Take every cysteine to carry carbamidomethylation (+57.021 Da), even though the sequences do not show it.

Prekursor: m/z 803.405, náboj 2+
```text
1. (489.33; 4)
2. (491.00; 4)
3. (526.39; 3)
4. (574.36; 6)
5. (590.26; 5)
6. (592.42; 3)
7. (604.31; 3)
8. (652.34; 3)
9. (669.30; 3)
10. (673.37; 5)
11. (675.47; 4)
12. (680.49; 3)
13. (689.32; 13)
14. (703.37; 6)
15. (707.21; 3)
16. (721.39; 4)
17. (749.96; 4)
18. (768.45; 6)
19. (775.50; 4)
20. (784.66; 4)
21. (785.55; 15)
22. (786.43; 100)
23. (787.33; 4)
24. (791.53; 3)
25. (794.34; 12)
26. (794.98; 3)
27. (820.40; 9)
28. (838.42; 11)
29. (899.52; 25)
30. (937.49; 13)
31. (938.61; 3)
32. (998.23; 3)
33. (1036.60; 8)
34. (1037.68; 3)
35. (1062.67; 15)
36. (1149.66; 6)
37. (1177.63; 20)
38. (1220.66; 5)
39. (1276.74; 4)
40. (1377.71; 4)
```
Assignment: VETVDYLPGDEAGIK
Chance of being right: 0.99
Could also be: nothing close
PTMs: none
Theoretical neutral mass: 1604.7934 Da
Explained intensity: 61%
Protein match: Peptide chain release factor 2 (prfB, Q99VM1)
Location: 162-176
Taxon: Staphylococcus aureus
Residues the ladder does not order: V1-E2, P8-K15
Peak labels: 526.39: b5-H2O | 689.32: b6-H2O or y7 | 707.21: b6 | 768.45: y8-H2O | 786.43: y8 | 787.33: y8 M+1 | 794.34: precursor-H2O^2+ | 820.40: b7 | 899.52: y9 | 1062.67: y10 | 1177.63: y11 | 1276.74: y12 | 1377.71: y13

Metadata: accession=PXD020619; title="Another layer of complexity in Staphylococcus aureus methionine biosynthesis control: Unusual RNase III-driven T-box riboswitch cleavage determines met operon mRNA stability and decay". Organism: Staphylococcus aureus subsp. aureus str. Newman. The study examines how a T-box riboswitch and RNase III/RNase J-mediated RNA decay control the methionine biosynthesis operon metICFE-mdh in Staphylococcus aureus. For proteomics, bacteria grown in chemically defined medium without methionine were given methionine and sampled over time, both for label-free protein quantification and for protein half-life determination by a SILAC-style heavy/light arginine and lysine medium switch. Experimental condition: strain: Newman; material: cells; medium: chemically defined medium without methionine; treatment: methionine addition after methionine deprivation; dose: 10 mM methionine; time: 60 min after methionine addition; method: Orbitrap Elite, label-free. The sample was digested using trypsin. Precursor fragmentation: CID. Low-resolution MS/MS; allow 0.5 m/z on fragment masses.